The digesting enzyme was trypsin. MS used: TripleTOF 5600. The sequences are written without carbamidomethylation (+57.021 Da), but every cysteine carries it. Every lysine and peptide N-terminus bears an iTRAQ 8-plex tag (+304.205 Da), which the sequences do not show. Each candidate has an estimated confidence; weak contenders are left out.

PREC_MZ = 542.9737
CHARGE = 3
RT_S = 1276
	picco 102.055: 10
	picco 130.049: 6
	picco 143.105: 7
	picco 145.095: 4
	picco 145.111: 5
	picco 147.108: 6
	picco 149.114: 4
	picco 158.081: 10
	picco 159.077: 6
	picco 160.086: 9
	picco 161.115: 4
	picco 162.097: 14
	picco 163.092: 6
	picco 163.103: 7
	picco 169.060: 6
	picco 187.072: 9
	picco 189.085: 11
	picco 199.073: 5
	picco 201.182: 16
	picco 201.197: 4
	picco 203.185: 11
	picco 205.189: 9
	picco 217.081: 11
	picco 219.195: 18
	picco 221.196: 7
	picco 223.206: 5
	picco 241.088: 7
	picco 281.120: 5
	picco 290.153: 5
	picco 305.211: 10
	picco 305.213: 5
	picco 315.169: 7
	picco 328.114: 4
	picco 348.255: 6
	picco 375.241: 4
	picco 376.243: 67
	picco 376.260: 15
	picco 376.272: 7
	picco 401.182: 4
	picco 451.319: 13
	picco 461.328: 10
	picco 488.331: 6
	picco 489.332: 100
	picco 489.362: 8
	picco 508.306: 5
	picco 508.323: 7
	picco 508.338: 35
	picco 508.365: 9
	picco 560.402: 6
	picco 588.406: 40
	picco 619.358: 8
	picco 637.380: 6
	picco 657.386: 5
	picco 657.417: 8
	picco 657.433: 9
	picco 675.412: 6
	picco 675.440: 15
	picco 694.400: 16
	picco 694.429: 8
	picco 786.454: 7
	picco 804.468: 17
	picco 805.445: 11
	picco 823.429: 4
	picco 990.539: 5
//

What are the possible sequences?
ALVSEEGEGK
Est. probability: 0.99

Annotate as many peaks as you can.
102.06 (Imm-E), 159.08 (int EG-CO), 169.06 (int EG-H2O), 187.07 (int EG), 189.09 (int SE-CO), 199.07 (int SE-H2O), 217.08 (int SE), 305.21 (tag ion), 348.26 (a1+), 376.24 (b1+), 451.32 (y1+), 489.33 (b2+), 508.34 (y2+), 560.40 (a3+), 588.41 (b3+), 637.38 (y3+), 657.42 (b4-H2O+), 675.44 (b4+), 694.40 (y4+), 786.45 (b5-H2O+), 804.47 (b5+), 805.45 (y5-H2O+), 990.54 (b7+)

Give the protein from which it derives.
Cullin family profile domain-containing protein (CUL3, A0ABI7YR21), residues 369 to 378.

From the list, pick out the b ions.
b1, b2, b3, b4, b5 and b7.

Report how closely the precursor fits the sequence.
The error is -5.7 ppm relative to the theoretical m/z of 542.9768.